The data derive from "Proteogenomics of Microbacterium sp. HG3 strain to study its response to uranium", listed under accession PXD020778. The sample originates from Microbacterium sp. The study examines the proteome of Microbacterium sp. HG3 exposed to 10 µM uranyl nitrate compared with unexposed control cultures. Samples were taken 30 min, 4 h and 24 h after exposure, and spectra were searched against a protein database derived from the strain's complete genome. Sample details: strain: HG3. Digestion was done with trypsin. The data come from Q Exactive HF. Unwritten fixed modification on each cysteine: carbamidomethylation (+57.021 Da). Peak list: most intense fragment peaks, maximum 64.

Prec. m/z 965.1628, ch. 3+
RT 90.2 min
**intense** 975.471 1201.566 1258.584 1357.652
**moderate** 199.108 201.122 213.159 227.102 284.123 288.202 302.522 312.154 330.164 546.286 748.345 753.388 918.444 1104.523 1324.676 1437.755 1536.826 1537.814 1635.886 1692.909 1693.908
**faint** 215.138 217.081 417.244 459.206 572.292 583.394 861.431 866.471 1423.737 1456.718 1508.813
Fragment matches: y2 +LR = 288.202, y3 +E = 417.244, y4 +E = 546.286, y6 +SD = 748.345, y7 +I = 861.431, y8 +G = 918.444, y9 +G = 975.471, y10 +E = 1104.523, y11 +P = 1201.566, y12 +G = 1258.584, y13 +V = 1357.652, y14 +V = 1456.718, b2 +LS = 201.122, b3 +E = 330.164, b5 +IE = 572.292, b12 = 1324.676, b13 +L = 1437.755, b14 +V = 1536.826, b15 +V = 1635.886, b16 +G = 1692.909, b3-H2O = 312.154, int EP-CO = 199.108, int LV = 213.159, int SE = 217.081, int EP = 227.102, int GPE = 284.123, int SEIE = 459.206, b16 13C = 1693.908
Hits: {"LSEIEPDGRDLVLVVGPEGGISDEELR": 0.99}
Mods: none; Chemical formula: C124H205N33O46; Mass error: -1.8 ppm; Share of listed intensity explained: 90%; Bonds covered: 16 of 26; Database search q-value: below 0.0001; Measured neutral mass: 2892.467 Da; Stretches of unproven order: L1-S2, I4-E5, P6-V12, S22-D23, L26-R27